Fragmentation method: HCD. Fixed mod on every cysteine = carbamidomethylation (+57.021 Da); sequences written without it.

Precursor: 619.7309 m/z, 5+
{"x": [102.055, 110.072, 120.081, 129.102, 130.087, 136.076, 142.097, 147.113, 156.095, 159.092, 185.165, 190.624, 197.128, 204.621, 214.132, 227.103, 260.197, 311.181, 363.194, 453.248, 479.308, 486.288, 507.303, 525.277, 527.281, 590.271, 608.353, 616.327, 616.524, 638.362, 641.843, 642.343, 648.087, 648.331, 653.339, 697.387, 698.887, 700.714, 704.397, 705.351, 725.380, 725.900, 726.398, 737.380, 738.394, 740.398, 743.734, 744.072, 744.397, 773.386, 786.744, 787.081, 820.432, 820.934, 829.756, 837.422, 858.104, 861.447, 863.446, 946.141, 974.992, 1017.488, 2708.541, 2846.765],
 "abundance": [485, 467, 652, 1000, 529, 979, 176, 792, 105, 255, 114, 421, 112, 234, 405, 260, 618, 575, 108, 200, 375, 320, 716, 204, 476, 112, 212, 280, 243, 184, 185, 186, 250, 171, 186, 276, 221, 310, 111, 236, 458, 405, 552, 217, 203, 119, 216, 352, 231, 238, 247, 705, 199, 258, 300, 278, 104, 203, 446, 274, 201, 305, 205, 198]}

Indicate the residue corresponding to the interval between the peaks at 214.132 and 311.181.
The step is 97.049; proline (P) has residue mass 97.053 and matches it.

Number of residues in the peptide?
Peptide length = 27 residues.

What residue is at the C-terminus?
Lysine (K).

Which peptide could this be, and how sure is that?
RGPPVTEEEWARHVGPEGRLQQVPELK 99%

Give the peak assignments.
129.102 is y1-18, 147.113 is y1, 507.303 is b5, 260.197 is y2, 311.181 is b3, 726.398 is y13^2 13C, 130.087 is y1-17, 102.055 is immonium E, 110.072 is immonium H, 863.446 is y22^3, 725.900 is y13^2, 214.132 is b2, 479.308 is a5, 744.072 is y19^3 13C, 486.288 is y4, 700.714 is y18^3, 829.756 is y21^3, 616.327 is parent-17^5, 837.422 is b22^3, 697.387 is y12^2, 227.103 is int. PE, 159.092 is immonium W, 786.744 is y20^3, 616.524 is parent-17^5 13C, 773.386 is b13^2, 204.621 is b4^2, 737.380 is b7, 743.734 is y19^3, 608.353 is b6, 453.248 is int. QQVP, 197.128 is int. PV, 156.095 is b3^2

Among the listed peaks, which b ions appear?
b2, b3, b4, b5, b6, b7, b13 and b22.